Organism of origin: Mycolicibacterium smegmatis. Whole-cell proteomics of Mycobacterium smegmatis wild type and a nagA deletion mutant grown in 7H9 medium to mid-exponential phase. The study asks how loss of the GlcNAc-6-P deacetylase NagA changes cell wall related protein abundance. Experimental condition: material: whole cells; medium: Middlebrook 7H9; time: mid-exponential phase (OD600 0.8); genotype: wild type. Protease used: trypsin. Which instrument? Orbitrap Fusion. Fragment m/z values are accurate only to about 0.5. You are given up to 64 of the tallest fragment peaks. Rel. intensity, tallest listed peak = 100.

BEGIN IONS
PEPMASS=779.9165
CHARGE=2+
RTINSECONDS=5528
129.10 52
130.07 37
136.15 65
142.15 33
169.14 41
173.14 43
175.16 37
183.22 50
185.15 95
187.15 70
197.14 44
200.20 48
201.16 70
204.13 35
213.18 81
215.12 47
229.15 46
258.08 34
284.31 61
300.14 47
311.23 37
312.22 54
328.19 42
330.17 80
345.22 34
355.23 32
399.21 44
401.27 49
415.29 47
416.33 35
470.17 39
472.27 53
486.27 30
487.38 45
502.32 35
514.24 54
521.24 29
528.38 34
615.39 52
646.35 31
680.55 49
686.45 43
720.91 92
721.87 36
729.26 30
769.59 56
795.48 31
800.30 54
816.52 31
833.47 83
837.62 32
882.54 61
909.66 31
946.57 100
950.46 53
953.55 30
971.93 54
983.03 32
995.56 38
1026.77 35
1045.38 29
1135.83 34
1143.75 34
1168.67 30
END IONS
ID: LGIDDVLM(+15.99)AQAAGIR (confidence 99%)
Chemical formula: C66H115N19O22S; Theoretical neutral mass: 1557.8185 Da; Error: -0.0 ppm; Explained intensity: 21%; From protein: Signal recognition particle protein (ffh, A0QV32); Taxon: Mycolicibacterium smegmatis; Residues the ladder does not order: L1-I3, G13-I14
Annotated peaks: {"175.16": "y1", "284.31": "b3", "345.22": "y3", "399.21": "b4", "416.33": "y4", "486.27": "a5", "487.38": "y5", "514.24": "b5", "615.39": "y6", "686.45": "y7", "833.47": "y8", "946.57": "y9"}